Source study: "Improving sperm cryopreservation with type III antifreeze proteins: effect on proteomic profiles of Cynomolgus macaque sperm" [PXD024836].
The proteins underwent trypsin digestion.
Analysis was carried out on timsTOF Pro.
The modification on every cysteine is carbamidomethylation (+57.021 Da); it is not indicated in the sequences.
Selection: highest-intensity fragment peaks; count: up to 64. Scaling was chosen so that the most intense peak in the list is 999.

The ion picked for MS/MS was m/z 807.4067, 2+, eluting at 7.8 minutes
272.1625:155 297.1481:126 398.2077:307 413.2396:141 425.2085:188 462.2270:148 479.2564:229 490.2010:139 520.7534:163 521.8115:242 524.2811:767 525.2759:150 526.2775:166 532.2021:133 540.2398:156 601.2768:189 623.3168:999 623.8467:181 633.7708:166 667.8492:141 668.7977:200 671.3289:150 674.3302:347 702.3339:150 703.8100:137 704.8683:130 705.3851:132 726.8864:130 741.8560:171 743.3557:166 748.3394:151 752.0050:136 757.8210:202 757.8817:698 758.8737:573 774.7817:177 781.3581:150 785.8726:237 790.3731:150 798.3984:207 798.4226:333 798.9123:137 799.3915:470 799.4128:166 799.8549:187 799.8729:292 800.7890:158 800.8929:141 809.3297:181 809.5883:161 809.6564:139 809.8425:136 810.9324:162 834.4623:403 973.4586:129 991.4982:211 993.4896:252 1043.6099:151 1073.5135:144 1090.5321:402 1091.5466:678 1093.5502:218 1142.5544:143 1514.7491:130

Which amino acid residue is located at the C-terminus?
It is lysine (K).

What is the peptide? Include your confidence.
VPAGAQPCPLPQHNK
Confidence: very high
Runners-up: none found

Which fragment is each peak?
398.2077 y3, 524.2811 b6, 526.2775 y4, 623.3168 y5, 757.8817 y14^2, 781.3581 b8, 798.3984 precursor-H2O^2, 798.9123 precursor-NH3^2, 799.4128 precursor-NH3^2+i, 991.4982 b10, 993.4896 y8, 1073.5135 y9-NH3, 1090.5321 y9, 1514.7491 y14

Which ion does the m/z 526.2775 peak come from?
What appears at m/z 526.2775 is y4, namely the last 4 residues (QHNK), charge 1+.

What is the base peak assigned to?
m/z 623.3168 corresponds to y5, i.e. the last 5 residues (PQHNK), charge 1+.

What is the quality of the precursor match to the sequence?
From the calculated m/z, 807.4145, an error of -9.6 ppm follows.